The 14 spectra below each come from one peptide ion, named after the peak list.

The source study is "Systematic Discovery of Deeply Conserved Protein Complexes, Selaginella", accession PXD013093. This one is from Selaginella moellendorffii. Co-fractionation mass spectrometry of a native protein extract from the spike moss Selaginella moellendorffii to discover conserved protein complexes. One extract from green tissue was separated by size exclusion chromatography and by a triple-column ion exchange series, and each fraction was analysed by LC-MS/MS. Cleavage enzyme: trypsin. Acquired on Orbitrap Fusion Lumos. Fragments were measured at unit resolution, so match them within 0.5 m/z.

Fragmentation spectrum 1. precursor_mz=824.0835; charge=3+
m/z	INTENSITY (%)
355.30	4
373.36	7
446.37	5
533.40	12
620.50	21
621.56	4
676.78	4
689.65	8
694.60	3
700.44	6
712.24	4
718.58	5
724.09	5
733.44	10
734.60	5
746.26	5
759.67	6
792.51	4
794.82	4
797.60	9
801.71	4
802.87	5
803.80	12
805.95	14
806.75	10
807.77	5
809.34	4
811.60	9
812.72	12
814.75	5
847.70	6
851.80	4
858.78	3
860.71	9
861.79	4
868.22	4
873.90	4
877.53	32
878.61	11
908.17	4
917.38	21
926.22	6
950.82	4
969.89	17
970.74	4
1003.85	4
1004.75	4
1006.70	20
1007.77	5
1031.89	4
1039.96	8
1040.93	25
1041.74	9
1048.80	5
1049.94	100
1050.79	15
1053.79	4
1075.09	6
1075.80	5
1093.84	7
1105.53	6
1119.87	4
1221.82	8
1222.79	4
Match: ASTIPTFFDISNGLEGSLSSALDK - 0.99
PTMs: none
Formula: C109H172N26O39
Precursor error: +0.5 ppm
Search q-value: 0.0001
Ion assignments: y20++ at 1049.94, y9 at 877.53, y6 at 620.50, b18-H2O++ at 917.38, y10 at 1006.70, b19++ at 969.89, y16++ at 803.80, y5 at 533.40, y9 isotope at 878.61, y7 at 733.44, b17-H2O++ or y9-NH3 at 860.71, b15++ at 797.60, y14++ at 689.65, b10 at 1093.84, b4 at 373.36, b18++ at 926.22, y10 isotope at 1007.77, y4 at 446.37, y15++ at 746.26, b7 at 718.58, y7 isotope at 734.60, b21++ at 1048.80, y6 isotope at 621.56, y18++ at 950.82, y11 at 1119.87, b4-H2O at 355.30

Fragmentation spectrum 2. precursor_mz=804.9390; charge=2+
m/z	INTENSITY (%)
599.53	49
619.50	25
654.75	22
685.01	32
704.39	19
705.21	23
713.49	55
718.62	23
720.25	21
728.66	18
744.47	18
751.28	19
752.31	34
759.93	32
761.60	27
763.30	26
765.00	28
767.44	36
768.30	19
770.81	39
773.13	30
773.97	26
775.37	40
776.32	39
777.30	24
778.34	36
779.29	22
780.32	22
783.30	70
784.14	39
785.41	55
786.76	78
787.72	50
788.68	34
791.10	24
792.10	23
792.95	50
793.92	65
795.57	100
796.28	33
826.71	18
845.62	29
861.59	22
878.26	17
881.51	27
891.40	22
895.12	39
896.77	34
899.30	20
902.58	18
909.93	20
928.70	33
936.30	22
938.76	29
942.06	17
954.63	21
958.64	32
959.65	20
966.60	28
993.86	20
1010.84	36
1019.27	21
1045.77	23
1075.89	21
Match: VALEQLEINPAQQR - 0.90
PTMs: none
Formula: C69H117N21O23
Precursor error: +0.2 ppm
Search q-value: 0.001
Ion assignments: y6 at 713.49, y5 at 599.53, b9 at 1010.84, b8 at 896.77, prec-H2O++ at 796.28, y12++ at 720.25, y7 at 826.71

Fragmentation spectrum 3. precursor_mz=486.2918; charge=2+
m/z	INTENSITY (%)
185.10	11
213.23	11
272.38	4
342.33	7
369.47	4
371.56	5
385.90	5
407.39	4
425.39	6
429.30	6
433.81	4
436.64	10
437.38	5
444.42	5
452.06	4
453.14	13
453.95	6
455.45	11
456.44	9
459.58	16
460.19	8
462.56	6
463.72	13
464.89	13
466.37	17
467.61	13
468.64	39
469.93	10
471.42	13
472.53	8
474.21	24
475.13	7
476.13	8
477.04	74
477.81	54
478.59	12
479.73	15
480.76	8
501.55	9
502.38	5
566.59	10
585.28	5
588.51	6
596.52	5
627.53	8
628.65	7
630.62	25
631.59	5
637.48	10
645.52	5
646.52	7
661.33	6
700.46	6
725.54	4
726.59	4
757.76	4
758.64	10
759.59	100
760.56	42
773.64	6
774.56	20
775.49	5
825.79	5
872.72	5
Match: VLEEGVVVK - 0.99
PTMs: none
Formula: C44H78N10O14
Precursor error: -0.9 ppm
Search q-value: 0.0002
Ion assignments: y7 at 759.59, prec-H2O++ at 477.04, y7 isotope at 760.56, y6 at 630.62, b4 at 471.42, a2 at 185.10, b2 at 213.23, y5 at 501.55, b6 at 627.53, b3 at 342.33, y4 at 444.42, b8 at 825.79, y8 at 872.72, y6 isotope at 631.59, b7 at 726.59

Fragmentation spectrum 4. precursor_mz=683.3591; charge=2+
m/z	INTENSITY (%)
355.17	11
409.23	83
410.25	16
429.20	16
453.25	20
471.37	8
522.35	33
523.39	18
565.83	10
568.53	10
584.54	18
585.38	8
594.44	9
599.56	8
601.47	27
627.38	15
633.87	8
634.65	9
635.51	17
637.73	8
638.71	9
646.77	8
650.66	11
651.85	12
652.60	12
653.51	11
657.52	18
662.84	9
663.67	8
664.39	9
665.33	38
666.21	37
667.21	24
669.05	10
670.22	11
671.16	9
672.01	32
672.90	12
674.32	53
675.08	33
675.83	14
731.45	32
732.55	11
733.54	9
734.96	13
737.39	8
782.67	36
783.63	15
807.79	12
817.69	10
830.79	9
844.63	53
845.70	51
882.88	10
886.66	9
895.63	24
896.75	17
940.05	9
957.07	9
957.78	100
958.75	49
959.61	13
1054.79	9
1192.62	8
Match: [+42.0106]-AGAASALFLLDM[+15.9949]K - 0.90
PTMs: acetylation on the N-terminus and oxidation on M12
Formula: C61H100N14O19S
Precursor error: +1.9 ppm
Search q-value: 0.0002
Ion assignments: b10 at 957.78, y3 at 409.23, prec-H2O++ at 674.32, b9 at 844.63, b10 isotope at 958.75, y6 at 782.67, y4 at 522.35, b8 at 731.45, y7 at 895.63, b7 at 584.54, y5 at 635.51, y7 isotope at 896.75, y3 isotope at 410.25, y6 isotope at 783.63, b8 isotope at 732.55, b11-H2O at 1054.79, b6 at 471.37, b7 isotope at 585.38

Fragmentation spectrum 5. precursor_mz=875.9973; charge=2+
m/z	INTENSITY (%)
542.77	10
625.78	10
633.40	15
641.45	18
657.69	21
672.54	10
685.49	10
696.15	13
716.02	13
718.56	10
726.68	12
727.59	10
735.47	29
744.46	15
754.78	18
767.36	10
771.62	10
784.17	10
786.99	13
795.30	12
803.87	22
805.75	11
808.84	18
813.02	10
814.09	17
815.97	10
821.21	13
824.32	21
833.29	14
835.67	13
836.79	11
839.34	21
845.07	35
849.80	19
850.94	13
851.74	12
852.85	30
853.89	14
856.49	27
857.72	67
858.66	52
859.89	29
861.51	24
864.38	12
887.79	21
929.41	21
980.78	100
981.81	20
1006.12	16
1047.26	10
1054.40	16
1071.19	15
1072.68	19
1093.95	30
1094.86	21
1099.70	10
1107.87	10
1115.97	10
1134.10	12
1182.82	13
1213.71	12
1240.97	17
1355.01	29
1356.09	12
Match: ALLVNFLPLLEAYM[+15.9949]K - 0.99
PTMs: oxidation on M14
Formula: C84H135N17O21S
Precursor error: +3.5 ppm
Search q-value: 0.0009
Ion assignments: y8 at 980.78, y9 at 1093.95, y11 at 1355.01, y5 at 657.69, b7-NH3 at 754.78, y10 at 1240.97, y11 isotope at 1356.09, b7 at 771.62

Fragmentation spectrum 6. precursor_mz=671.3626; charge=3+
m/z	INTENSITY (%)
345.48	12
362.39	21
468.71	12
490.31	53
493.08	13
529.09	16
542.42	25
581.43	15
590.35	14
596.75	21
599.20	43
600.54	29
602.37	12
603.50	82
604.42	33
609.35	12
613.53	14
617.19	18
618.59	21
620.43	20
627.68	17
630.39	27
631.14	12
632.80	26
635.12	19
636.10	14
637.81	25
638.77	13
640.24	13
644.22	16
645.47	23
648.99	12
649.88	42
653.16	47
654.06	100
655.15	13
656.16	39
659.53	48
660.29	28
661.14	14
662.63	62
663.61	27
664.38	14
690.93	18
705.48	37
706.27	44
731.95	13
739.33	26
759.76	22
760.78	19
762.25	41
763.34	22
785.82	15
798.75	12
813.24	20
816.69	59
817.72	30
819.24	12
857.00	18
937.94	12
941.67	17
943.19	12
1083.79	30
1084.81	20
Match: LGLSTTAYEFLGGVLQNTK - 0.90
PTMs: none
Formula: C91H146N22O29
Precursor error: +1.7 ppm
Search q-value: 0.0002
Ion assignments: y5 at 603.50, y8 at 816.69, y4 at 490.31, b11++ at 599.20, b15++ at 762.25, b13++ at 656.16, b14++ at 705.48, y5 isotope at 604.42, b10 at 1083.79, y8 isotope at 817.72, b10++ at 542.42, y7 at 759.76, y3 at 362.39, b10 isotope at 1084.81, b12++ at 627.68

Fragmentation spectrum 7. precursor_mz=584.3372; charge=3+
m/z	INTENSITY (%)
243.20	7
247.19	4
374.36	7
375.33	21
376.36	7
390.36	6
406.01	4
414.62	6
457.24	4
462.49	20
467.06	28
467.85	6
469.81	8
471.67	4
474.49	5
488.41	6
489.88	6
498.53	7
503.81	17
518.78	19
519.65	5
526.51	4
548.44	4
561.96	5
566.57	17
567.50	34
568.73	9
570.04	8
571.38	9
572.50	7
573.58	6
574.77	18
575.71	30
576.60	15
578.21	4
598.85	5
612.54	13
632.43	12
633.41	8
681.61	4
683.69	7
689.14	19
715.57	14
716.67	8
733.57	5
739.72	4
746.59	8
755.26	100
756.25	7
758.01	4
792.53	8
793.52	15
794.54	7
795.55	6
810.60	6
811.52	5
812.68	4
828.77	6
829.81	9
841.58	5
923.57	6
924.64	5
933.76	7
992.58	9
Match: LEPSTPNALLQVIDLK - 0.99
PTMs: none
Formula: C79H135N19O25
Precursor error: +1.2 ppm
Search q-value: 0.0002
Ion assignments: y14++ at 755.26, y3 at 375.33, b9++ or y8-H2O++ at 462.49, b10++ at 518.78, b13++ at 689.14, y6 at 715.57, y11++ at 612.54, b12++ at 632.43, b14++ at 746.59, y6 isotope at 716.67, y3 isotope at 376.36, y4 at 488.41

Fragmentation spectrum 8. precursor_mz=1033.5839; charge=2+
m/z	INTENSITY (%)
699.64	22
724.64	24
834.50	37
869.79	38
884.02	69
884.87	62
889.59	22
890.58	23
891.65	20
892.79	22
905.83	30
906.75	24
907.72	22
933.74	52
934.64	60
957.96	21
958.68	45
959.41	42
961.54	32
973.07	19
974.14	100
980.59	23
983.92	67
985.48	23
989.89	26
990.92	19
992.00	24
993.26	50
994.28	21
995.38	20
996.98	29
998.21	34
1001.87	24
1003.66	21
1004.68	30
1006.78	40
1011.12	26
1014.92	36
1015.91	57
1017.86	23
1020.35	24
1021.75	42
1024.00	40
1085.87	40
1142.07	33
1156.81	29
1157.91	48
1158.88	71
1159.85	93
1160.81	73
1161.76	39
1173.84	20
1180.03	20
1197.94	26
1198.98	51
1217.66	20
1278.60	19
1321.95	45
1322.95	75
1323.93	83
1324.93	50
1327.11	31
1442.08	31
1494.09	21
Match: AALQAGIDKLTDAVGVTLGPR - 0.90
PTMs: none
Formula: C90H156N26O29
Precursor error: +0.0 ppm
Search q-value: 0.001
Ion assignments: y12 at 1198.98, y11 at 1085.87, y9 at 869.79, y20++ at 998.21, y14 at 1442.08, y13 at 1327.11, b12 at 1197.94, y7 at 699.64

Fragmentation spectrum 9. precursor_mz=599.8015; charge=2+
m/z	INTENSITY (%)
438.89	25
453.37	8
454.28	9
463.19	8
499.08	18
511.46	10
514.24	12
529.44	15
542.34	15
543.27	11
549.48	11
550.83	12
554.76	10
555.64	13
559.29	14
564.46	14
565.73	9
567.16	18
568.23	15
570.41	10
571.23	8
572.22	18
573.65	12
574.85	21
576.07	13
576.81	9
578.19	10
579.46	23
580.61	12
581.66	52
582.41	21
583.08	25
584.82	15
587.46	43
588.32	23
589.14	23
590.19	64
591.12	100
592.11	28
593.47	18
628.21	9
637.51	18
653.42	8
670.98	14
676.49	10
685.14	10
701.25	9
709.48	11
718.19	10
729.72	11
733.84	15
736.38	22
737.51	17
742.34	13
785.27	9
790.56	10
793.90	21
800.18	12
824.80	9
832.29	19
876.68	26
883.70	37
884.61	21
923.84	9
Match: MAIFVM[+15.9949]SANAK - 0.90
PTMs: oxidation on M6
Formula: C52H87N13O15S2
Precursor error: -0.1 ppm
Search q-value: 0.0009
Ion assignments: prec-H2O++ at 591.12, y8 at 883.70, y8 isotope at 884.61, y6 at 637.51, b6 at 709.48

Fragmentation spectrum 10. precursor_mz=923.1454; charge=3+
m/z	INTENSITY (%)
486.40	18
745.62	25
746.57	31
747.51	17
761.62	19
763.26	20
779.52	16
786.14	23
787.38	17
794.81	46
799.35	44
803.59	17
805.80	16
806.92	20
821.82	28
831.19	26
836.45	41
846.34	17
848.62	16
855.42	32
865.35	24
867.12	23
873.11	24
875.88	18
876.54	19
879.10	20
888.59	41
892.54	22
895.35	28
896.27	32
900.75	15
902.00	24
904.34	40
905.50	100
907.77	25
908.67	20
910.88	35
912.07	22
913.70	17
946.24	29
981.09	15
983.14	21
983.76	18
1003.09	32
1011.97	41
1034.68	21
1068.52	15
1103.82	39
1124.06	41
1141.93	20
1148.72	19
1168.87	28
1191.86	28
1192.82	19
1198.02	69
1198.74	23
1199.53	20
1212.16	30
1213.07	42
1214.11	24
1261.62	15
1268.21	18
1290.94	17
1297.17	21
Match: ADEAVFIGPASAQLSYLSTTSILDAAR - 0.90
PTMs: none
Formula: C122H195N31O42
Precursor error: +2.4 ppm
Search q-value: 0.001
Ion assignments: b20++ or y20++ at 1011.97, b18++ at 910.88, y16++ at 855.42, b23++ at 1168.87, y10 at 1034.68, b26++ at 1297.17, y19++ at 983.14, y22++ at 1141.93, b5 or b10++ at 486.40, b8 at 803.59, y8 at 846.34, y21++ at 1068.52, b25++ at 1261.62

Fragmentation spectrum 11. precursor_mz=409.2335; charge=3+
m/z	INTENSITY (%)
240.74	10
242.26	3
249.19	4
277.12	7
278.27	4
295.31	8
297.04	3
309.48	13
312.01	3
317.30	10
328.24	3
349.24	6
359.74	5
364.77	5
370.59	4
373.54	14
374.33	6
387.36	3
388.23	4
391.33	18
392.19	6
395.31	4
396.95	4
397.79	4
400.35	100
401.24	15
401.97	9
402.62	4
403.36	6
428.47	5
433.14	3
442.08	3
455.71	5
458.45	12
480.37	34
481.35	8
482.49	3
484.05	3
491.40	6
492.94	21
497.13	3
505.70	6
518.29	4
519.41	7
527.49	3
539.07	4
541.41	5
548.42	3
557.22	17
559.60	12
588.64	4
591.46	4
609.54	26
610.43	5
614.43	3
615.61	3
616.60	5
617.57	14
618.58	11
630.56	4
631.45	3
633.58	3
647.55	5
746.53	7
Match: LKFEVEYGLK - 0.99
PTMs: none
Formula: C59H92N12O16
Precursor error: +2.6 ppm
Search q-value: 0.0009
Ion assignments: y4 at 480.37, y5 at 609.54, y8++ at 492.94, y9++ at 557.22, b5 at 617.57, b5++ at 309.48, y4++ at 240.74, y3 at 317.30, y4 isotope at 481.35, b6 at 746.53, y5 isotope at 610.43

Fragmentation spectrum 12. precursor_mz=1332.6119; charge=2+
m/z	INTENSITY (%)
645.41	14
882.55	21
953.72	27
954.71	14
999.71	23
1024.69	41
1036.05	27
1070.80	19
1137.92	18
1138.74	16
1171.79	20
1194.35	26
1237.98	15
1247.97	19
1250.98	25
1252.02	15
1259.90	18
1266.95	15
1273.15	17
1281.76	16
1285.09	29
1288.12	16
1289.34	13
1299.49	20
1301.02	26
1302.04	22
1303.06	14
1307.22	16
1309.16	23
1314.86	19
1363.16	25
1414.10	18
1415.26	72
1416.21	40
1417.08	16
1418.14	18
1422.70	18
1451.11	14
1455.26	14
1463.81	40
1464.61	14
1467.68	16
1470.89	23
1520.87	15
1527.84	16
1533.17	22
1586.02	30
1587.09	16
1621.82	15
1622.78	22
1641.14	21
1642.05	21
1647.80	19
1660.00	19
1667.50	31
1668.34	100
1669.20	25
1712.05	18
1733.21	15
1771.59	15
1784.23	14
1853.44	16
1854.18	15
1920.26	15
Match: AVLDEAFGEFDM[+15.9949]WLAAENGM[+15.9949]FLR - 0.90
PTMs: oxidation on M12 and oxidation on M20
Formula: C120H174N28O37S2
Precursor error: +2.1 ppm
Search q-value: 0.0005
Ion assignments: y9 at 1024.69, y13 at 1586.02, y8 at 953.72, y12 at 1470.89, b14-H2O at 1622.78, y7 at 882.55, y21++ at 1247.97, b15 at 1712.05, y10 at 1137.92, y13 isotope at 1587.09, b13 at 1527.84, y10 isotope at 1138.74, y8 isotope at 954.71

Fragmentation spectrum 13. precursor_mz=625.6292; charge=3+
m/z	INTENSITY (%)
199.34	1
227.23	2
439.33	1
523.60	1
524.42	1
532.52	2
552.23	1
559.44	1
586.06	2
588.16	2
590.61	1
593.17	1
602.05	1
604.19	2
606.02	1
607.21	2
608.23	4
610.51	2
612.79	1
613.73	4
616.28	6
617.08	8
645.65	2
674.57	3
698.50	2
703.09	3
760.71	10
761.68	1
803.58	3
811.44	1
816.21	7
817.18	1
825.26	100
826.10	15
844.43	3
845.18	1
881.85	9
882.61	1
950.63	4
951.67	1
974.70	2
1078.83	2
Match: IIEDDSASEAASISHSSR - 0.90
PTMs: none
Formula: C75H123N23O33
Precursor error: +0.2 ppm
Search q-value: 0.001
Ion assignments: y16++ at 825.26, y15++ at 760.71, y17++ at 881.85, y8 at 844.43, y14++ at 703.09

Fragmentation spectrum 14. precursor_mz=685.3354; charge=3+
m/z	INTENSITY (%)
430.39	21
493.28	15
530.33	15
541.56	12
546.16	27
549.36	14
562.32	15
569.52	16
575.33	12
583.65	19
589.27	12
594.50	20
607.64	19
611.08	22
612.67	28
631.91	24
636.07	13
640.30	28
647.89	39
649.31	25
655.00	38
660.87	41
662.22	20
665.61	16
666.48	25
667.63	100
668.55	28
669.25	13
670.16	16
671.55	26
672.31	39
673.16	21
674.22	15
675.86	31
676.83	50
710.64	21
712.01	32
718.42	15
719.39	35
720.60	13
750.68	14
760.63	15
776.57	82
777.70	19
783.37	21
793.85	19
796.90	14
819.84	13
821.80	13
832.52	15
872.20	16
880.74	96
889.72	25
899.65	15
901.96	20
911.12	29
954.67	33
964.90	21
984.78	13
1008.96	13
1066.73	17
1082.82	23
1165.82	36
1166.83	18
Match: FFPYYSFNVLGGLDTEGK - 0.99
PTMs: none
Formula: C99H136N20O28
Precursor error: +0.5 ppm
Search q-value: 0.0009
Ion assignments: y16++ at 880.74, y8 at 776.57, b9 at 1165.82, y7 at 719.39, b10++ at 640.30, y9 at 889.72, y8 isotope at 777.70, b9++ at 583.65, b9 isotope at 1166.83, b8 at 1066.73, b5 at 718.42, y5 at 549.36, y14++ at 750.68, y13++ at 669.25